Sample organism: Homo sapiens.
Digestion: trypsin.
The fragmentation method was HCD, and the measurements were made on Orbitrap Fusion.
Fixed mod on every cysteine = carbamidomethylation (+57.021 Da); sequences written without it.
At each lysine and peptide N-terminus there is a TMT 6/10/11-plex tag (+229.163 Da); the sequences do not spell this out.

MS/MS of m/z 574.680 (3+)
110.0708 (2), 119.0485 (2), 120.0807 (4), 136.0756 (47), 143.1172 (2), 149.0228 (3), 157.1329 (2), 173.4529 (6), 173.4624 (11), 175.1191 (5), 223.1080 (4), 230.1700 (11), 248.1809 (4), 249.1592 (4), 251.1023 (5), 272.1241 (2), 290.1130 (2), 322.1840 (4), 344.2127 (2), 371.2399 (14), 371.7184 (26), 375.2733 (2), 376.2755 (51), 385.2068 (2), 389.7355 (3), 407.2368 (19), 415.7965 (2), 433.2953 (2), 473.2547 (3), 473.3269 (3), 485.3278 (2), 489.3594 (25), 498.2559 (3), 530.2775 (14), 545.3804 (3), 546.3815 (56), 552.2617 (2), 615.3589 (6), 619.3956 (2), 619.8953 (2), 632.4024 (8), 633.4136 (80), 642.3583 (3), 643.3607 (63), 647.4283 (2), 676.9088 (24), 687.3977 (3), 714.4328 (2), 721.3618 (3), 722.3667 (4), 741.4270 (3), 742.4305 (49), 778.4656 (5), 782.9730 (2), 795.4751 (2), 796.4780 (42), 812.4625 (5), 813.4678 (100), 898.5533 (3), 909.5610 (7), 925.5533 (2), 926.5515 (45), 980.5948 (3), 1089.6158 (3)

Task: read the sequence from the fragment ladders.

Charge 3+ and m/z 574.680 put the neutral mass of the precursor at 1721.018 Da.

y ladder, starting at 19.018 for water plus a proton, read from the C-terminus:
y1 376.2755: +357.2577 = K(+229.16)
y2 489.3594: +113.0839 = L/I
y3 546.3815: +57.0221 = G
y4 633.4136: +87.0321 = S
y5 796.4780: +163.0644 = Y
y6 909.5610: +113.0830 = L/I
y7 980.5948: +71.0338 = A
Subtract the last y ion from the whole peptide (MH+): 741.43 = a stretch of undetermined residues

Beginning at a proton (1.007), read the b ions from the N-terminus:
b1 344.2127: +343.2054 = N with the terminal +229.16
b2 473.2547: +129.0420 = E
b3 530.2775: +57.0228 = G
b4 643.3607: +113.0832 = L/I
b5 742.4305: +99.0698 = V
b6 813.4678: +71.0373 = A
b7 926.5515: +113.0837 = L/I
b8 1089.6158: +163.0643 = Y

This spectrum was matched to NEGIVALYSGLK, which has a computed mass of 1721.013 Da. Telling L from I takes more than these masses.

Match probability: 99%
Fragment ions: 813.4678 = b6; 633.4136 = y4; 643.3607 = b4; 546.3815 = y3; 376.2755 = y1; 742.4305 = b5; 136.0756 = Y immonium; 926.5515 = b7; 796.4780 = y5; 489.3594 = y2; 530.2775 = b3; 230.1700 = whole tag; 909.5610 = y6; 251.1023 = int YS; 778.4656 = y5-H2O; 223.1080 = int YS-CO; 473.2547 = b2; 389.7355 = y5-H2O^2; 1089.6158 = b8; 980.5948 = y7; 898.5533 = a7; 714.4328 = a5; 344.2127 = b1